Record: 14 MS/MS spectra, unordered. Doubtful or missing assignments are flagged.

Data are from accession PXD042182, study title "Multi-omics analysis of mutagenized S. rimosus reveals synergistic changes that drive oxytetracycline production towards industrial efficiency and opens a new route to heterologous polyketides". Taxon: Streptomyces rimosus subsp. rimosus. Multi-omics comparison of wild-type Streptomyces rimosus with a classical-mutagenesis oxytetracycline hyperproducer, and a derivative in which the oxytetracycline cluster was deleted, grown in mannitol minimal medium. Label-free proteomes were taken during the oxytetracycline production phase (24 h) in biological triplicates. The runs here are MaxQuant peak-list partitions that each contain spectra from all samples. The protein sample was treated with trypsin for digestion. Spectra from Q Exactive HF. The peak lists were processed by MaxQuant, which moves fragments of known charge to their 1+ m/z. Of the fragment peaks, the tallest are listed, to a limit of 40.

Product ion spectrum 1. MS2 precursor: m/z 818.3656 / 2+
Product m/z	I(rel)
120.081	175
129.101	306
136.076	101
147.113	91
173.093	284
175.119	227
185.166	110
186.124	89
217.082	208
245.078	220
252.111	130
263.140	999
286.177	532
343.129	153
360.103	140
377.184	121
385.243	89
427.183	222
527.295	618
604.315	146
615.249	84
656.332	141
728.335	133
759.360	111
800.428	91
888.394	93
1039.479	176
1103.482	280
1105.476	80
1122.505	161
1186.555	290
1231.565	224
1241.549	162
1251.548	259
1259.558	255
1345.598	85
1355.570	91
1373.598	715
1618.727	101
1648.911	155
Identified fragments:
y2+	263.140
y3+	377.184
b2+	245.078
b3+	360.103
b7+	759.360
b8+	888.394
b10+	1122.505
b11+	1259.558
b12+	1373.598
b10-NH3+	1105.476
b11-H2O+	1241.549
b12-H2O+	1355.570
a2+	217.082
a11+	1231.565
a12+	1345.598
internal GK	186.124
internal HN	252.111
imm F	120.081
Rank 1: DEDTGKIEFSHNPF
How sure: 99%
Error: -2.8 ppm | Bond coverage: 7 of 13 | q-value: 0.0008 | Protein match: Aspartate--tRNA ligase (aspS, A0ABY3Z2Y7) | Residues: 436-449

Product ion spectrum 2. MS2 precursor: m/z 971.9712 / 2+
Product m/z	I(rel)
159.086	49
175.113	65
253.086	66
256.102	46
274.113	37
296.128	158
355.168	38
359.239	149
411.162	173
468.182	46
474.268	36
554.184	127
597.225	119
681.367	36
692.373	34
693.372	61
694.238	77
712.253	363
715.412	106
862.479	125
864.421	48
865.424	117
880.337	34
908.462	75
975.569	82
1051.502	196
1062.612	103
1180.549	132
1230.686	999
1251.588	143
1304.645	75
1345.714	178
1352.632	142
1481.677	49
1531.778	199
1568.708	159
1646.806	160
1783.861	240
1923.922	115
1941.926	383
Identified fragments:
y3+	359.239
y4+	474.268
y7+	715.412
y8+	862.479
y9+	975.569
y12+	1230.686
y13+	1345.714
y15+	1531.778
y16+	1646.806
y17+	1783.861
b4+	411.162
b5+	468.182
b6+	597.225
b7+	712.253
b9+	880.337
b7-H2O+	694.238
precursor+	1941.926
Rank 1: TGHDGEDPASLFGAIDALR via the M+1 peak
How sure: 99%
Bond coverage: 12 of 18 | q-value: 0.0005 | Protein match: Respiratory nitrate reductase 1 beta chain (narH, A0ABY3YUB2) | Residues: 374-392

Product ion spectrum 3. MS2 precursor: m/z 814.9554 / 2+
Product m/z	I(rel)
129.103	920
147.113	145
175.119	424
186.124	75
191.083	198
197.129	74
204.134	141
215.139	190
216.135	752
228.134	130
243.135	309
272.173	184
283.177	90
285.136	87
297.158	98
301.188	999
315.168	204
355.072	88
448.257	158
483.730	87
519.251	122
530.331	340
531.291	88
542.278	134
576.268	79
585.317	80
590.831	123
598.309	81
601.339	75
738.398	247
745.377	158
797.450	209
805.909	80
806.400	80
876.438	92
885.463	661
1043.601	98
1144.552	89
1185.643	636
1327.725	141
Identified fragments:
y1+	147.113
y2+	204.134
y3+	301.188
y4+	448.257
y5+	585.317
y7+	876.438
y10+	1185.643
b3+	228.134
b4+	315.168
b10+	1043.601
b11++	590.831
b12+	1327.725
y1-H2O+	129.103
y2-H2O+	186.124
y3-H2O+	283.177
b4-H2O+	297.158
internal LYQH	542.278
internal PVLYQ	601.339
internal PVLYQH	738.398
Rank 1: AGVSKPVLYQHFPGK via the M+1 peak
How sure: 99%
Bond coverage: 9 of 14 | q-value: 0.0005 | Protein match: HTH-type transcriptional regulator TtgW (ttgW3, A0ABY3YYS6) | Residues: 51-65

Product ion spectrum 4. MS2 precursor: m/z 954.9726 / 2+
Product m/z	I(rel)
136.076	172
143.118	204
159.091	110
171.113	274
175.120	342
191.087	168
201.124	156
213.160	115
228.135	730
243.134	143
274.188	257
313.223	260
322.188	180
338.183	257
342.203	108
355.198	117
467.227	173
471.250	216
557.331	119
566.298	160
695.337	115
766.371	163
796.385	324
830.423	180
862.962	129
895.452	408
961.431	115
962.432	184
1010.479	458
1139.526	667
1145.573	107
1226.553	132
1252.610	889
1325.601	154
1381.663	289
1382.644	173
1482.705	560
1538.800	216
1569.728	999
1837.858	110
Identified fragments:
y1+	175.120
y2+	274.188
y9+	961.431
b3+	342.203
b4+	471.250
a2+	201.124
imm Y	136.076
y9+ isotope	962.432
Rank 1: LDIEIVTYGEAEDADVR via the M+1 peak
How sure: 50%
Other candidates: something else - 50%

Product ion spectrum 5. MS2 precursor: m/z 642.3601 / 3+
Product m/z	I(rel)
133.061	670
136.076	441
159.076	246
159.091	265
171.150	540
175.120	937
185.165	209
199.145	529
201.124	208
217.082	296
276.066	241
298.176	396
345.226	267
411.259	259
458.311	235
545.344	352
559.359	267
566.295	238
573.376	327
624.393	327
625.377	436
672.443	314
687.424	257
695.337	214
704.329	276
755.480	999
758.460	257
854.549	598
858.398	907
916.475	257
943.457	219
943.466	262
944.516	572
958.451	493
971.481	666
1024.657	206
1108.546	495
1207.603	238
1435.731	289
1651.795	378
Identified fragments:
y1+	175.120
y3+	345.226
y4+	458.311
y5+	545.344
y7+	755.480
y8+	854.549
y10+	1024.657
b2+	199.145
b11+	958.451
a2+	171.150
internal LPS	298.176
internal LPSL	411.259
Rank 1: VVVDASN(deam)GSAGLVLPSLLGR
How sure: 80%
Other candidates: something else - 20%

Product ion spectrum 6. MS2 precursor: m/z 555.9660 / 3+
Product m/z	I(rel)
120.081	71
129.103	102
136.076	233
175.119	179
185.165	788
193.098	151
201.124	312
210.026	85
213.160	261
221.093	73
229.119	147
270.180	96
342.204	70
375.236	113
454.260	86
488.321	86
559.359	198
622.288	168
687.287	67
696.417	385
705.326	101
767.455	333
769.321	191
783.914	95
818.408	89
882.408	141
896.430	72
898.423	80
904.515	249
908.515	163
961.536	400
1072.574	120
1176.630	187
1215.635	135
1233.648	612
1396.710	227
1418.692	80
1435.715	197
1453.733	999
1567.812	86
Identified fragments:
y1+	175.119
y3+	375.236
y4+	488.321
y5+	559.359
y6+	696.417
y7+	767.455
y8+	904.515
y9+	961.536
y11+	1176.630
y12+	1233.648
y13+	1396.710
y14+	1453.733
y15++	783.914
b2+	213.160
b3+	270.180
y10-NH3+	1072.574
y12-H2O+	1215.635
y14-H2O+	1435.715
b9-NH3+	882.408
a2+	185.165
internal GY-CO	193.098
internal LS	201.124
internal GY	221.093
imm Y	136.076
Rank 1: VLGYGSQGHAHALSLR
How sure: 99%
Error: +0.9 ppm | Bond coverage: 13 of 15 | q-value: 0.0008 | Protein match: Ketol-acid reductoisomerase (NADP(+)) (ilvC, A0ABY3YYL1) | Residues: 22-37

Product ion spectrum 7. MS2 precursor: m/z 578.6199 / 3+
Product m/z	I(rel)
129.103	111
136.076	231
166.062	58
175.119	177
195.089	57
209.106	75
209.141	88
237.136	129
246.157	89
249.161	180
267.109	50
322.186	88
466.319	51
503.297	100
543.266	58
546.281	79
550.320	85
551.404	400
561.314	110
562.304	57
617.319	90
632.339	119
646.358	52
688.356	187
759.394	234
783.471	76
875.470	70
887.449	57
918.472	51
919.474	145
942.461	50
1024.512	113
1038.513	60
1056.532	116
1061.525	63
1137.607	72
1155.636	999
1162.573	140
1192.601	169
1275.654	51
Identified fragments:
y1+	175.119
y2+	246.157
y5+	503.297
y6+	632.339
y10+	1061.525
y11+	1162.573
y12+	1275.654
Rank 1: QGNSALTADDKESAVAR via the M+1 peak
How sure: 98%
Bond coverage: 7 of 16 | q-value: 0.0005 | Protein match: Cysteine--tRNA ligase (cysS, A0ABY3Z0T8) | Residues: 364-380

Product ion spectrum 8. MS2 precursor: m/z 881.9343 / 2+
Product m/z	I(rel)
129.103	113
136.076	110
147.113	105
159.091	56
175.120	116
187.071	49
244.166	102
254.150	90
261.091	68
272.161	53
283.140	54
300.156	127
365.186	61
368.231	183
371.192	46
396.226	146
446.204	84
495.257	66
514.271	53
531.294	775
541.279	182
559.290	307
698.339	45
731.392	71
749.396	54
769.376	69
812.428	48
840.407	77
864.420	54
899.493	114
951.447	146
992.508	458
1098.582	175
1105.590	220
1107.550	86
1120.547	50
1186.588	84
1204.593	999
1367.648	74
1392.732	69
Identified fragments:
y1+	147.113
y3+	365.186
y7+	749.396
y8+	864.420
y9+	951.447
y11+	1107.550
y12+	1204.593
y13+	1367.648
y15++	769.376
b3+	283.140
b4+	396.226
b5+	559.290
b8+	812.428
y1-H2O+	129.103
y12-H2O+	1186.588
b5-H2O+	541.279
a4+	368.231
a5+	531.294
internal PGV	254.150
imm Y	136.076
Rank 1: KN(-nh3)GLYPGVSDELAASMK
How sure: 65%
Other candidates: something else - 35%

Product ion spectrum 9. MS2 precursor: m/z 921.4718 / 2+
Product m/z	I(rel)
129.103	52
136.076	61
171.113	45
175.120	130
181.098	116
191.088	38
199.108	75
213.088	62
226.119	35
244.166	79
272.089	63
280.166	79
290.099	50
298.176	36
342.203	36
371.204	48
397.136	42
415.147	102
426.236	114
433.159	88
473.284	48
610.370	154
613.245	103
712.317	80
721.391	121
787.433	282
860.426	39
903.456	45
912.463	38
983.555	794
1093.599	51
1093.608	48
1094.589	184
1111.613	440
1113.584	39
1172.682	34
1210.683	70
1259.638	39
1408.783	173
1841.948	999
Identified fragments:
y7+	721.391
y11+	1172.682
y1-H2O+	129.103
precursor-H2O++	912.463
precursor+	1841.948
imm Y	136.076
Rank 1: (cam)-NPQTGDPIQIPAGYSVK
How sure: 40%
Other candidates: something else - 60%

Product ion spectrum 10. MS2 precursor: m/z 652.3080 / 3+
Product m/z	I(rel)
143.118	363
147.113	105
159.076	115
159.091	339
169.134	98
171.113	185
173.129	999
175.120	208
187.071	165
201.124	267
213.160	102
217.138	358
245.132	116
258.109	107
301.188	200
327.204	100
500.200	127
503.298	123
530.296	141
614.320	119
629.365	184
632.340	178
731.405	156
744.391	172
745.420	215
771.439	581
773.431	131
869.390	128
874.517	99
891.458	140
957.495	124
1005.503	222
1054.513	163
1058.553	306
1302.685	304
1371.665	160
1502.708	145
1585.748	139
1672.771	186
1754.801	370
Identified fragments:
y1+	147.113
y3+	301.188
y5+	530.296
y6+	629.365
y7+	744.391
y8+	891.458
y9+	1005.503
y15+	1754.801
b2+	201.124
y15-NH3++	869.390
a2+	173.129
Rank 1: SLEENQQVNFDVTQGPK with a sodium ion in place of a proton (+21.982 Da) (unlocalised)
How sure: 90%
Protein match: Cold shock-like protein 7.0 (SRIMR7_21850, A0ABY3Z5G4) | Residues: 41-57

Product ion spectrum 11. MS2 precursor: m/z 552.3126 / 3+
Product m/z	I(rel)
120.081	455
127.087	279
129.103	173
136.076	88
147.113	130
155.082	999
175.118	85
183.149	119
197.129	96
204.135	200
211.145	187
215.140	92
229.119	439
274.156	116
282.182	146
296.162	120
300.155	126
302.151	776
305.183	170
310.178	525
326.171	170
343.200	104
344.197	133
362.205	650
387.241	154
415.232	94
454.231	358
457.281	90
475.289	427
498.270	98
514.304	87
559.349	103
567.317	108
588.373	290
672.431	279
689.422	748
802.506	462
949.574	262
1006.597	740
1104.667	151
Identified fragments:
y1+	147.113
y5+	559.349
y6+	672.431
b2+	211.145
b3+	326.171
b4+	454.231
b5+	567.317
y1-H2O+	129.103
a2+	183.149
Rank 1: (+26)-IADQISDTILDALLK
How sure: 40%
Other candidates: something else - 60%

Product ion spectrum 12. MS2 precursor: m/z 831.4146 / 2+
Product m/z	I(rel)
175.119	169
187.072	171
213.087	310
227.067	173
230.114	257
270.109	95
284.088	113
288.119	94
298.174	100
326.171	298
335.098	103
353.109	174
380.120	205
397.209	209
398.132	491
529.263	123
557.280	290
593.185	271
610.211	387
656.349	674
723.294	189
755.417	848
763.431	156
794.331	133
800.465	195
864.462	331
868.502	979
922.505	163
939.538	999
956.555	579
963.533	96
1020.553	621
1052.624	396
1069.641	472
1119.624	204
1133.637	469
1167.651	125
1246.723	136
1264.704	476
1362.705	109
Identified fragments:
y1+	175.119
y5+	557.280
y6+	656.349
y7+	755.417
y8+	868.502
y9+	939.538
y10+	1052.624
y11+	1167.651
y12+	1264.704
b2+	227.067
b3+	284.088
b4+	398.132
b6+	610.211
b7+	723.294
b8+	794.331
y9-NH3+	922.505
b4-H2O+	380.120
b6-NH3+	593.185
internal PD	213.087
internal PDL	326.171
internal PDLA	397.209
Rank 1: EN(-nh3)GNPDLALVVNNGPR
How sure: 65%
Other candidates: ENGN(-nh3)PDLALVVNNGPR - 10%; something else - 25%
The peaks do not settle the modification site.

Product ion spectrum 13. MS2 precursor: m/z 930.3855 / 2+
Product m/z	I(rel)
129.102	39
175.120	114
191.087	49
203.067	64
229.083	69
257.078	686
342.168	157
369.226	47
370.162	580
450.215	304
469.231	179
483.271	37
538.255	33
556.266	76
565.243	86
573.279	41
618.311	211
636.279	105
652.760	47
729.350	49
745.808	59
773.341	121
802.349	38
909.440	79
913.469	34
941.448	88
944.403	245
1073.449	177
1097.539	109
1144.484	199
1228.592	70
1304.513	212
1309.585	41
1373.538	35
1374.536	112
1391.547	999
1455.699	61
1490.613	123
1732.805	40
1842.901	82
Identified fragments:
y1+	175.120
y4+	450.215
y5+	565.243
y6+	636.279
y7+	773.341
y9+	944.403
y10+	1073.449
y11+	1144.484
y12+	1304.513
y12++	652.760
y13+	1391.547
y14+	1490.613
y14++	745.808
y15++	802.349
b2+	257.078
b3+	370.162
b4+	469.231
b5+	556.266
y13-H2O+	1373.538
b5-H2O+	538.255
a2+	229.083
a3+	342.168
internal DS	203.067
Rank 1: (+26)-DDLVSC(cam)AEGNHADSGMR
How sure: 85%
Other candidates: something else - 15%
Error: -0.5 ppm | Bond coverage: 12 of 16 | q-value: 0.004 | Protein match: DUF2795 domain-containing protein (SRIMR7_08380, A0ABY3YW40) | Residues: 23-39

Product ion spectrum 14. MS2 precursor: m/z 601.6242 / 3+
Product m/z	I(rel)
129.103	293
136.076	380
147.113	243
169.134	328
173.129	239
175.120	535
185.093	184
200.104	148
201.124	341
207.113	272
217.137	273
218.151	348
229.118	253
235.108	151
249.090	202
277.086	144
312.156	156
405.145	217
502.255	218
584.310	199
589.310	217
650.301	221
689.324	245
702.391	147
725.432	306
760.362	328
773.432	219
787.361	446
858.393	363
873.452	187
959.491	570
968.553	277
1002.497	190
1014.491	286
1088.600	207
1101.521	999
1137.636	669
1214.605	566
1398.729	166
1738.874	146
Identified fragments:
y1+	147.113
y2+	218.151
y6+	650.301
y7+	787.361
y8+	858.393
y10+	1014.491
y11+	1101.521
y12+	1214.605
y14+	1398.729
b2+	277.086
b3+	405.145
y1-H2O+	129.103
y2-NH3+	201.124
a2+	249.090
Rank 1: M(ox)EQAIISGVAHDTSEAK
How sure: 99%
Error: -0.5 ppm | Bond coverage: 10 of 16 | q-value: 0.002 | Protein match: Aspartokinase (ask1, A0ABY3Z3I3) | Residues: 251-267